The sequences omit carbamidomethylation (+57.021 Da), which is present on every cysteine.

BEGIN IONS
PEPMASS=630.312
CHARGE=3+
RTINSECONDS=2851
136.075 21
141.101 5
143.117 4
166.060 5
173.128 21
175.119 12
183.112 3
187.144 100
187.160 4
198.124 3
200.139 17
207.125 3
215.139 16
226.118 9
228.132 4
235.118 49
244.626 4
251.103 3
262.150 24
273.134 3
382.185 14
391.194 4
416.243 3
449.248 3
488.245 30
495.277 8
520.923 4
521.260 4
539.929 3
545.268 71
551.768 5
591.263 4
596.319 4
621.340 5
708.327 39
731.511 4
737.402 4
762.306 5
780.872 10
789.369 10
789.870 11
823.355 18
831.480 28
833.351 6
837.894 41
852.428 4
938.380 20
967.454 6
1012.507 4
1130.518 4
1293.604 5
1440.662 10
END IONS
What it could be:
1) TLPHFIK(gg)DDYGPESR 0.99
Modified residues: a diglycine remnant of ubiquitin on K7 | Elemental formula: C84H125N23O27 | Theoretical neutral mass: 1887.9115 Da | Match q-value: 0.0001 | Organism: Mus musculus
Peak labels: 136.075 -> Y immonium | 175.119 -> y1 | 187.144 -> a2 | 207.125 -> internal PH-CO | 215.139 -> b2 | 235.118 -> internal PH | 244.626 -> y4^2 | 262.150 -> y2 | 273.134 -> y5^2 | 382.185 -> internal PHF | 391.194 -> y3 | 449.248 -> b4 | 488.245 -> y4 | 545.268 -> y5 | 596.319 -> b5 | 708.327 -> y6 | 737.402 -> internal PHFIK(gg) | 789.369 -> y12^2 | 789.870 -> y12^2 iso1 | 823.355 -> y7 | 837.894 -> y13^2 | 852.428 -> internal PHFIK(gg)D | 938.380 -> y8 | 1293.604 -> y10 | 1440.662 -> y11

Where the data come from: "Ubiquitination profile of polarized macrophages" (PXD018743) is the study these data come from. Organism: Mus musculus. Experimental condition: material: macrophages; treatment: interleukin-4; extract: K-ε-GG ubiquitin remnant peptide enrichment. Proteins were proteolysed with trypsin. Tandem mass spectra were obtained on Q Exactive by means of HCD fragmentation.